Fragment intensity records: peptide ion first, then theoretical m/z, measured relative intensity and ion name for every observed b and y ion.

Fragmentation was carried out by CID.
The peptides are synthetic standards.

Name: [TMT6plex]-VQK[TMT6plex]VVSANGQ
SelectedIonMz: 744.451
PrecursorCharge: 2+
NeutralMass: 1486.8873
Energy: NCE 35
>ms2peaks
329.239: 8 [b(1)+]
457.297: 28 [b(2)+]
476.210: 3 [y(5)+]
506.850: 42 [b(5)++]
516.306: 1 [y(8)++]
550.366: 35 [b(6)++]
575.278: 3 [y(6)+]
580.335: 2 [y(9)++]
585.884: 20 [b(7)++]
642.906: 87 [b(8)++]
671.416: 100 [b(9)++]
814.555: 8 [b(3)+]
913.624: 15 [b(4)+]
1012.692: 23 [b(5)+]
1031.605: 5 [y(8)+]
1099.724: 6 [b(6)+]
1159.663: 9 [y(9)+]
1170.761: 5 [b(7)+]
1284.804: 2 [b(8)+]
1341.825: 3 [b(9)+]

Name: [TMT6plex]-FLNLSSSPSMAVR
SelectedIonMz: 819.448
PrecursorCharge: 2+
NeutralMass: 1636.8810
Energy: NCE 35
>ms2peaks
274.187: 2 [y(2)+]
330.679: 3 [y(6)++]
345.224: 5 [y(3)+]
377.239: 68 [b(1)+]
476.265: 5 [y(4)+]
490.323: 50 [b(2)+]
517.769: 3 [y(10)++]
563.297: 7 [y(5)+]
574.790: 5 [y(11)++]
604.366: 88 [b(3)+]
631.332: 3 [y(12)++]
660.350: 47 [y(6)+]
717.450: 67 [b(4)+]
747.382: 35 [y(7)+]
804.482: 92 [b(5)+]
834.414: 38 [y(8)+]
891.514: 33 [b(6)+]
921.446: 100 [y(9)+]
978.546: 57 [b(7)+]
1034.530: 58 [y(10)+]
1075.599: 3 [b(8)+]
1148.573: 93 [y(11)+]
1162.631: 13 [b(9)+]
1261.657: 85 [y(12)+]
1293.671: 15 [b(10)+]
1364.708: 25 [b(11)+]
1463.777: 42 [b(12)+]

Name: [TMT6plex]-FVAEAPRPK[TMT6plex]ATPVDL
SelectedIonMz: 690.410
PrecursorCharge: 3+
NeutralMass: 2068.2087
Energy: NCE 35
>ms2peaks
346.197: 5 [y(3)+]
377.239: 16 [b(1)+]
443.250: 11 [y(4)+]
476.307: 26 [b(2)+]
500.793: 11 [b(7)++]
544.298: 11 [y(5)+]
547.344: 16 [b(3)+]
549.319: 5 [b(8)++]
613.377: 26 [y(9)++]
615.335: 11 [y(6)+]
661.903: 5 [y(10)++]
676.387: 100 [b(4)+]
697.422: 26 [y(11)++]
747.424: 16 [b(5)+]
761.943: 5 [y(12)++]
797.462: 37 [y(13)++]
813.990: 26 [b(11)++]
846.996: 26 [y(14)++]
912.051: 26 [b(13)++]
969.564: 11 [b(14)++]
1069.646: 5 [y(8)+]
1225.747: 5 [y(9)+]

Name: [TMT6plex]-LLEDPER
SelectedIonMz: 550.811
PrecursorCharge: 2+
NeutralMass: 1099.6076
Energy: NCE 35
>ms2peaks
175.119: 5 [y(1)+]
343.254: 2 [b(1)+]
401.214: 88 [y(3)+]
456.338: 1 [b(2)+]
516.241: 3 [y(4)+]
585.381: 5 [b(3)+]
700.408: 100 [b(4)+]
758.368: 2 [y(6)+]
926.503: 5 [b(6)+]

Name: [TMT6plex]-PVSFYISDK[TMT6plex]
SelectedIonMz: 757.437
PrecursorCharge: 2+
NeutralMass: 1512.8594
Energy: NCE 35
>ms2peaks
376.276: 99 [y(1)+]
426.291: 26 [b(2)+]
491.303: 9 [y(2)+]
513.323: 27 [b(3)+]
544.795: 1 [y(7)++]
578.335: 40 [y(3)+]
660.392: 23 [b(4)+]
691.419: 30 [y(4)+]
823.455: 43 [b(5)+]
854.482: 40 [y(5)+]
936.539: 37 [b(6)+]
1001.551: 26 [y(6)+]
1023.571: 11 [b(7)+]
1088.583: 44 [y(7)+]
1138.598: 100 [b(8)+]
1187.651: 7 [y(8)+]

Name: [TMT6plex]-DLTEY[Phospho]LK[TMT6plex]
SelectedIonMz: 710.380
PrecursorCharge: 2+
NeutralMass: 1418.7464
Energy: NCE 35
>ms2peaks
345.197: 100 [b(1)+]
376.276: 57 [y(1)+]
431.220: 2 [y(4)++]
458.281: 56 [b(2)+]
481.743: 2 [y(5)++]
489.360: 25 [y(2)+]
538.286: 2 [y(6)++]
559.329: 33 [b(3)+]
688.371: 96 [b(4)+]
732.389: 44 [y(3)+]
861.432: 10 [y(4)+]
931.401: 17 [b(5)+]
962.480: 80 [y(5)+]
1044.485: 42 [b(6)+]
1075.564: 51 [y(6)+]

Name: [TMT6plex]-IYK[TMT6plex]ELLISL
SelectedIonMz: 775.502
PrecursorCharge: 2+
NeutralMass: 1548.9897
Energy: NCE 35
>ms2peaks
343.254: 3 [b(1)+]
496.813: 20 [b(4)++]
506.318: 1 [b(2)+]
553.355: 41 [b(5)++]
609.897: 100 [b(6)++]
666.439: 93 [b(7)++]
709.955: 22 [b(8)++]
992.618: 2 [b(4)+]
1044.687: 1 [y(7)+]
1105.702: 2 [b(5)+]
1207.750: 4 [y(8)+]
1218.786: 3 [b(6)+]

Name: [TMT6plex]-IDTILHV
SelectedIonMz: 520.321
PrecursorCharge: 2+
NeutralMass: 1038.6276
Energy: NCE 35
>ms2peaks
255.145: 25 [y(2)+]
368.229: 7 [y(3)+]
458.281: 12 [b(2)+]
461.782: 63 [b(6)++]
481.313: 1 [y(4)+]
559.329: 4 [b(3)+]
582.361: 7 [y(5)+]
672.413: 26 [b(4)+]
785.497: 100 [b(5)+]

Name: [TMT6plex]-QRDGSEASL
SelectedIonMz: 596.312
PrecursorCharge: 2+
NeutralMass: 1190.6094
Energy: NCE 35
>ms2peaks
219.134: 8 [y(2)+]
358.229: 8 [b(1)+]
387.209: 8 [b(5)++]
451.730: 100 [b(6)++]
487.249: 42 [b(7)++]
506.246: 2 [y(5)+]
514.330: 6 [b(2)+]
530.765: 98 [b(8)++]
563.267: 23 [y(6)+]
629.357: 27 [b(3)+]
678.294: 2 [y(7)+]
686.378: 2 [b(4)+]
834.395: 8 [y(8)+]
902.453: 12 [b(6)+]
973.490: 10 [b(7)+]
1060.522: 2 [b(8)+]

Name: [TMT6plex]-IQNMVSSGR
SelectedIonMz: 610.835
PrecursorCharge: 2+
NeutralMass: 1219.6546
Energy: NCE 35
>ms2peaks
175.119: 5 [y(1)+]
232.140: 3 [y(2)+]
319.172: 6 [y(3)+]
343.254: 40 [b(1)+]
375.682: 1 [y(7)++]
406.204: 18 [y(4)+]
439.711: 2 [y(8)++]
471.313: 27 [b(2)+]
505.273: 22 [y(5)+]
585.356: 45 [b(3)+]
636.313: 28 [y(6)+]
716.396: 70 [b(4)+]
750.356: 39 [y(7)+]
815.465: 95 [b(5)+]
878.415: 100 [y(8)+]
902.497: 34 [b(6)+]
989.529: 14 [b(7)+]
1046.550: 26 [b(8)+]

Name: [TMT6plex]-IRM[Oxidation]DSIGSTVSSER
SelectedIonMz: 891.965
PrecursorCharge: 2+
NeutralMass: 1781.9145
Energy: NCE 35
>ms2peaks
304.162: 1 [y(2)+]
391.194: 2 [y(3)+]
478.226: 4 [y(4)+]
499.355: 7 [b(2)+]
577.294: 2 [y(5)+]
646.391: 1 [b(3)+]
653.355: 2 [b(10)++]
678.342: 4 [y(6)+]
696.871: 4 [b(11)++]
761.418: 60 [b(4)+]
765.374: 4 [y(7)+]
804.909: 6 [b(13)++]
822.395: 6 [y(8)+]
848.450: 8 [b(5)+]
935.479: 5 [y(9)+]
961.534: 1 [b(6)+]
1018.555: 2 [b(7)+]
1022.511: 100 [y(10)+]
1137.538: 5 [y(11)+]
1206.635: 1 [b(9)+]
1284.574: 2 [y(12)+]
1305.703: 1 [b(10)+]
1608.810: 23 [b(13)+]

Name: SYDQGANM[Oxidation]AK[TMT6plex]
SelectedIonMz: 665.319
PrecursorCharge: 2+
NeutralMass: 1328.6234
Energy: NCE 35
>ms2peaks
251.103: 18 [b(2)+]
366.130: 11 [b(3)+]
376.276: 84 [y(1)+]
390.218: 5 [y(5)++]
418.729: 36 [y(6)++]
447.313: 89 [y(2)+]
482.758: 45 [y(7)++]
494.188: 25 [b(4)+]
540.271: 100 [y(8)++]
551.210: 7 [b(5)+]
594.348: 64 [y(3)+]
621.803: 34 [y(9)++]
622.247: 34 [b(6)+]
708.391: 86 [y(4)+]
736.290: 14 [b(7)+]
779.428: 34 [y(5)+]
836.450: 82 [y(6)+]
883.325: 14 [b(8)+]
954.362: 23 [b(9)+]
964.508: 9 [y(7)+]

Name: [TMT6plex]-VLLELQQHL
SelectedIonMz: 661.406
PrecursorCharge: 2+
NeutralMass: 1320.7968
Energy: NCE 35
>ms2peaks
269.161: 12 [y(2)+]
329.239: 3 [b(1)+]
397.219: 2 [y(3)+]
442.323: 4 [b(2)+]
525.278: 1 [y(4)+]
555.407: 7 [b(3)+]
595.858: 100 [b(8)++]
638.362: 13 [y(5)+]
684.449: 26 [b(4)+]
767.405: 2 [y(6)+]
797.533: 15 [b(5)+]
880.489: 2 [y(7)+]
925.592: 25 [b(6)+]
993.573: 4 [y(8)+]
1053.651: 47 [b(7)+]